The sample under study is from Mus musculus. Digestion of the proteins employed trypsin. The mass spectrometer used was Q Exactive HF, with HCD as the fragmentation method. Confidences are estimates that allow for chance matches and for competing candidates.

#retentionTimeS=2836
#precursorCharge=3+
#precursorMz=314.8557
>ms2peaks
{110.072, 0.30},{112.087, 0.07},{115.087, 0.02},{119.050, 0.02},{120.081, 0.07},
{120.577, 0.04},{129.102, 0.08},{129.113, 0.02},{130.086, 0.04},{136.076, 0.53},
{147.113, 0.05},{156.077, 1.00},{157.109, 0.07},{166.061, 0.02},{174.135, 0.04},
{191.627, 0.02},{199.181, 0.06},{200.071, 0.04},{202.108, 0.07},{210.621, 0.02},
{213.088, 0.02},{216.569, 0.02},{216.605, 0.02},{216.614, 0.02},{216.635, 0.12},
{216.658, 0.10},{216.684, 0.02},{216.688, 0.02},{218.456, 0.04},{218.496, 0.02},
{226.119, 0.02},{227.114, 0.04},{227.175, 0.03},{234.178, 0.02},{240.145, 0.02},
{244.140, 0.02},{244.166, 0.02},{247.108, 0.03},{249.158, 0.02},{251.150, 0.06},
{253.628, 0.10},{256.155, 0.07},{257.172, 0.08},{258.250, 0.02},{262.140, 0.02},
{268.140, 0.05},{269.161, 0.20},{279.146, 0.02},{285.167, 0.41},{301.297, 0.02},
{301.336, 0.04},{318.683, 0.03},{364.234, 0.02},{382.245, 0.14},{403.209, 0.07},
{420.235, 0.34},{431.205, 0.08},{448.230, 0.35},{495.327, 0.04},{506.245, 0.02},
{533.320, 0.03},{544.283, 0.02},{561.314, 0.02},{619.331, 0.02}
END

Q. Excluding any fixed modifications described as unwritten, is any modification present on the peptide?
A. No reportable modification.

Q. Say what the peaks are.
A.
156.077,y1+ +H
269.161,y2+ +L
382.245,y3+ +L
191.627,y3++
495.327,y4+ +L
285.167,b2+ +RQ
448.230,b3+ +Y
561.314,b4+ +L
251.150,y2-H2O+
364.234,y3-H2O+
268.140,b2-NH3+
431.205,b3-NH3+
544.283,b4-NH3+
129.113,a1+
257.172,a2+
420.235,a3+
533.320,a4+
199.181,internal LL-CO
227.175,internal LL
110.072,Imm-H
112.087,Imm-R-NH3
136.076,Imm-Y

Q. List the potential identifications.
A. RQYLLLH (almost certain, 98%)

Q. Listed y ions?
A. y1, y2, y3 and y4.

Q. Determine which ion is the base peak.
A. At m/z 156.077 the ion is y1+, which denotes the last residue (H), charge 1+.

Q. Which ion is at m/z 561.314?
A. Ion b4+ is the peak at m/z 561.314: the first 4 residues (RQYL), charge 1+.

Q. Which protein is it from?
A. Cullin-associated NEDD8-dissociated protein 2 (Cand2, Q6ZQ73), residues 909 to 915; it is shared, with other genes numbering 1.